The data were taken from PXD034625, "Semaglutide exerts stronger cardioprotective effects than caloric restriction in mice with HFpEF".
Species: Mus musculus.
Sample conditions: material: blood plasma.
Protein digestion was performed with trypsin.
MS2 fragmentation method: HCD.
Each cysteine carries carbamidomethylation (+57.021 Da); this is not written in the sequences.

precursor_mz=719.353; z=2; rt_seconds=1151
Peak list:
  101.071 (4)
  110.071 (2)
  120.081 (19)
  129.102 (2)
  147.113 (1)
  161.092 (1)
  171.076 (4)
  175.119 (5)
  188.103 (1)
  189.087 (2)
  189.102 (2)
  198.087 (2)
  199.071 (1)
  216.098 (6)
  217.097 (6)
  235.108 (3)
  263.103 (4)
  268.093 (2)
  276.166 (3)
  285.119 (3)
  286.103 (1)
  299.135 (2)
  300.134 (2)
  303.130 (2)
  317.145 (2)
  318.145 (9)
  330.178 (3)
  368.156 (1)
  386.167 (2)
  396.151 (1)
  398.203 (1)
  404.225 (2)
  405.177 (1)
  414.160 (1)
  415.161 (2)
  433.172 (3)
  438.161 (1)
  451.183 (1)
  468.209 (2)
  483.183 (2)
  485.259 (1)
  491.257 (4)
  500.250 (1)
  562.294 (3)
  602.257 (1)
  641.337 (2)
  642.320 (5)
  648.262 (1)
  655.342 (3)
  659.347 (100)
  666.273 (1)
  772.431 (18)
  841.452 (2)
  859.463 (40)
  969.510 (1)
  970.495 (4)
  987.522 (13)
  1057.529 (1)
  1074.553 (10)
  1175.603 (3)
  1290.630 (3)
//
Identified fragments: y1+ +R 175.119 | y2+ +T 276.166 | y3+ +Q 404.225 | y4+ +S 491.257 | y5+ +A 562.294 | y6+ +P 659.347 | y6++ 330.178 | y7+ +L 772.431 | y8+ +S 859.463 | y9+ +Q 987.522 | y10+ +S 1074.553 | y11+ +T 1175.603 | y12+ +S[Formyl] 1290.630 | b2+ +FS[Formyl] 263.103 | b4+ +TS 451.183 | b6+ +QS 666.273 | y6-H2O+ 641.337 | y6-NH3+ 642.320 | y8-H2O+ 841.452 | y9-H2O+ 969.510 | y9-NH3+ 970.495 | y9-H2O++ 485.259 | y10-NH3+ 1057.529 | b4-H2O+ 433.172 | b6-H2O+ 648.262 | a2+ 235.108 | int. TS-CO 161.092 | int. TS-H2O 171.076 | int. SQ-CO 188.103 | int. TS 189.087 | int. SQ-H2O 198.087 | int. SQ 216.098 | int. SQS-H2O 285.119 | int. TSQ-H2O 299.135 | int. SQS 303.130 | int. TSQ 317.145 | imm Q 101.071 | imm F 120.081
Top candidate: FS[Formyl]TSQSLPASQTR (prob. 0.50); alternatively [Formyl]-FSTSQSLPASQTR (prob. 0.15); alternatively FST[Formyl]SQSLPASQTR (prob. 0.15); alternatively anything else (prob. 0.20)
Protein's organism: Mus musculus